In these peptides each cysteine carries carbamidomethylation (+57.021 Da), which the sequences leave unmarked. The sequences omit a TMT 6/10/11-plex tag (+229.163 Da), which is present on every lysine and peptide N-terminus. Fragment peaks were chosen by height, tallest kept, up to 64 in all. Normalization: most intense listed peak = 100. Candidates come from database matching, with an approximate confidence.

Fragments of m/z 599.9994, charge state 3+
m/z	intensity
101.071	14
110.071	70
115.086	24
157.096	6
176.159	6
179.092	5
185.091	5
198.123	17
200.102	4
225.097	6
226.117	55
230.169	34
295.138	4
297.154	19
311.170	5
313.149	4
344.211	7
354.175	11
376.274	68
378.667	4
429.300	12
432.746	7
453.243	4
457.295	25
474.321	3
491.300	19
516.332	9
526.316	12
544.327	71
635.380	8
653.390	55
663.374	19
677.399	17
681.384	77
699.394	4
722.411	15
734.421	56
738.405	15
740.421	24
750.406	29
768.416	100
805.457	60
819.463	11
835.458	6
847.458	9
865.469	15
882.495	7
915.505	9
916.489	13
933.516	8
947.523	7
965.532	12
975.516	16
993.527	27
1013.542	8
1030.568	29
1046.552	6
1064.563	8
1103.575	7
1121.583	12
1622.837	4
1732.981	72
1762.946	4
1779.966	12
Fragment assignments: {"376.274": "y1 +K", "491.300": "y2 +D", "677.399": "y4 +VS", "734.421": "y5 +G", "805.457": "y6 +A", "933.516": "y7 +Q", "1030.568": "y8 +P", "344.211": "b2 +GG", "457.295": "b3 +L", "544.327": "b4 +S", "681.384": "b5 +H", "768.416": "b6 +S", "865.469": "b7 +P", "993.527": "b8 +Q", "1064.563": "b9 +A", "1121.583": "b10 +G", "915.505": "y7-H2O", "916.489": "y7-NH3", "1013.542": "y8-NH3", "526.316": "b4-H2O", "663.374": "b5-H2O", "750.406": "b6-H2O", "847.458": "b7-H2O", "975.516": "b8-H2O", "1046.552": "b9-H2O", "1103.575": "b10-H2O", "429.300": "a3", "516.332": "a4", "653.390": "a5", "740.421": "a6", "965.532": "a8", "157.096": "internal GV", "185.091": "internal SP", "198.123": "internal PQ-CO", "200.102": "internal QA", "225.097": "internal SH", "226.117": "internal PQ", "295.138": "internal SPQ-H2O", "297.154": "internal PQA", "313.149": "internal SPQ", "354.175": "internal PQAG", "453.243": "internal PQAGV", "101.071": "immonium Q", "110.071": "immonium H", "230.169": "cleaved tag"}
Leading candidate: GGLSHSPQAGVSDK
Probability: 99%
Mods: only the fixed ones
Theoretical neutral mass: 1796.9787 Da
Error: -1.3 ppm
Matched intensity: 83%
Cleavages seen: 11 of 13
Source protein: SCP domain-containing protein (NEMVEDRAFT_v1g207412, A7S660)
Taxon: Nematostella vectensis
Order not shown by the fragments: G1-G2, V11-S12

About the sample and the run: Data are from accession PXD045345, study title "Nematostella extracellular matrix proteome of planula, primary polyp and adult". Biological source: Nematostella vectensis. Recorded for this sample: material: decellularized mesoglea (extracellular matrix). The digesting enzyme was trypsin. Which instrument? Q Exactive.